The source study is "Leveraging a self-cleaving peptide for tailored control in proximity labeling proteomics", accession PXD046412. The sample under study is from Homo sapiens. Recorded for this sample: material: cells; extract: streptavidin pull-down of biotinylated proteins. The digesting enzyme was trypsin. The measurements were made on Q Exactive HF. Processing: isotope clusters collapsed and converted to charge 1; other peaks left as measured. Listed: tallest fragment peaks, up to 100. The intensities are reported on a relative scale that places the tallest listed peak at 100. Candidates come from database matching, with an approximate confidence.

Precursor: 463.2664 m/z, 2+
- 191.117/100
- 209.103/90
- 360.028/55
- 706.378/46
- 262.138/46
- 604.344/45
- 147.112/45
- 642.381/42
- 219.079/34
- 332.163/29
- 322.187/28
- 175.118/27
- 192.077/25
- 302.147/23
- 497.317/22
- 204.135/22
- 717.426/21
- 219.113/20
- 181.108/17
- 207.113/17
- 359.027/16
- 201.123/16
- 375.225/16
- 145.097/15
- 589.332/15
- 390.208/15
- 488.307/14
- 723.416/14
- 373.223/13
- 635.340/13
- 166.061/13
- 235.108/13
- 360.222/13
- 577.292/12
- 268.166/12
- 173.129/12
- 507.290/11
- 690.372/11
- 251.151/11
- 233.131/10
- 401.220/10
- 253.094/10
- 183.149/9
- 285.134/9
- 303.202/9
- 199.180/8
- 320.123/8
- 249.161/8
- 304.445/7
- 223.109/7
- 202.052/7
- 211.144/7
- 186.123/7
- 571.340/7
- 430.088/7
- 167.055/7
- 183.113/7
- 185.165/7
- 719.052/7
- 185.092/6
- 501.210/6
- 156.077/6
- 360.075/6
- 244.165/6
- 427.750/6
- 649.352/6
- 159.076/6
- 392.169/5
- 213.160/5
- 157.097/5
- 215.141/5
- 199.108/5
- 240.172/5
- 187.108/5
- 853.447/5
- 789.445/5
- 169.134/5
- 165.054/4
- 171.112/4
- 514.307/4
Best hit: AHLPFGVGK, probability 99%
Elemental formula: C44H68N12O10
Monoisotopic mass: 924.5181 Da
Precursor mass error: +0.1 ppm
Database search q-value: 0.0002
Protein: 1,25-dihydroxyvitamin D(3) 24-hydroxylase, mitochondrial (CYP24A1, Q07973)
Position in protein: 451-459
Measured neutral mass: 924.518 Da
Order not fixed by the main ion series: none
Fragment matches:
147.112 y(1)
181.108 a(2)
186.123 y(2)-H2O
187.108 y(2)-NH3
204.135 y(2)
209.103 b(2)
302.147 int PFG
303.202 y(3)
322.187 b(3)
360.222 y(4)
390.208 b(8)^2+
401.220 int PFGV
427.750 y(8)^2+
507.290 y(5)
604.344 y(6)
717.426 y(7)